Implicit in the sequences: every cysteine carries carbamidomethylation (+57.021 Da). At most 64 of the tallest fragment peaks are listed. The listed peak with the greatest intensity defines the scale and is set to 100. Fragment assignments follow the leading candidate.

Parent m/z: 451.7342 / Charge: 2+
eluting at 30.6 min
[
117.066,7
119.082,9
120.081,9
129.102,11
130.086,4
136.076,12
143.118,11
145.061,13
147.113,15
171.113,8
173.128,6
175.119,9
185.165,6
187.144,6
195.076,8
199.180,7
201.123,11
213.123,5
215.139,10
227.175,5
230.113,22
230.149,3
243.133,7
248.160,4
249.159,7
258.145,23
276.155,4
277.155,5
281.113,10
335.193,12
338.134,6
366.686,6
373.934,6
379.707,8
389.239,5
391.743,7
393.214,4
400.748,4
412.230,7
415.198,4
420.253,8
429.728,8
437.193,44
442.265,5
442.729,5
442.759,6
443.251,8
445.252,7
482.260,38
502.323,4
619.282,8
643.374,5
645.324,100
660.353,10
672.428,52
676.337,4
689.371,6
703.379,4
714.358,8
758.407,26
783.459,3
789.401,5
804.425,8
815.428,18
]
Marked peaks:
- 147.113: y1 +K
- 248.160: y2 +T
- 335.193: y3 +S
- 482.260: y4 +F
- 645.324: y5 +Y
- 758.407: y6 +L
- 379.707: y6^2
- 815.428: y7 +G
- 145.061: b2 +SG
- 258.145: b3 +L
- 129.102: y1-18
- 130.086: y1-17
- 117.066: a2
- 230.149: a3
- 442.729: precursor-18^2
- 143.118: int. GL-28
- 171.113: int. GL
- 249.159: int. LY-28
- 277.155: int. LY
- 120.081: Imm-F
- 136.076: Imm-Y
Assignment: SGLYFSTK - high
Modified residues: none
Error: -0.8 ppm
Bond coverage: 7 of 7
Observed mass: 901.454 Da
Order not shown by the fragments: none

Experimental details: Conditions of this sample: run type: standard. Method used for fragmentation: HCD. The sample consists of synthetic peptides.